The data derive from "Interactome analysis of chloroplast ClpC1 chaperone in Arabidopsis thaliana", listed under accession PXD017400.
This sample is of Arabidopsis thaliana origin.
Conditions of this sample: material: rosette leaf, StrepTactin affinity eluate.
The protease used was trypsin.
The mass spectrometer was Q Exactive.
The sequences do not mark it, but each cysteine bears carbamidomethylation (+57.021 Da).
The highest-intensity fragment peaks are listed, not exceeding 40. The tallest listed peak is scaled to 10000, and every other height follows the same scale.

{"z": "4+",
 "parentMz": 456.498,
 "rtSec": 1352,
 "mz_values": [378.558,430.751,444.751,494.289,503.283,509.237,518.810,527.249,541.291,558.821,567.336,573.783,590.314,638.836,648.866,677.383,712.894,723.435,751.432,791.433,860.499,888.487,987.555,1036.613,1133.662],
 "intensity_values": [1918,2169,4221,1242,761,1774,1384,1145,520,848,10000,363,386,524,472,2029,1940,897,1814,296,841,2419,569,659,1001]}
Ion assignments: y8 1036.61, y8++ 518.81, y9 1133.66, y9++ 567.34, y9+++ 378.56, y10++ 648.87, y11++ 677.38, y12++ 712.89, b6 527.25, y9-NH3++ 558.82, b6-H2O 509.24, PCIR[+14.0157] internal 541.29, PCIR[+14.0157]PI internal 751.43
Proposed sequence: AETPAGYPCIR[+14.0157]PIHVK (less likely, 35%)
Precursor neutral mass: 1821.963 Da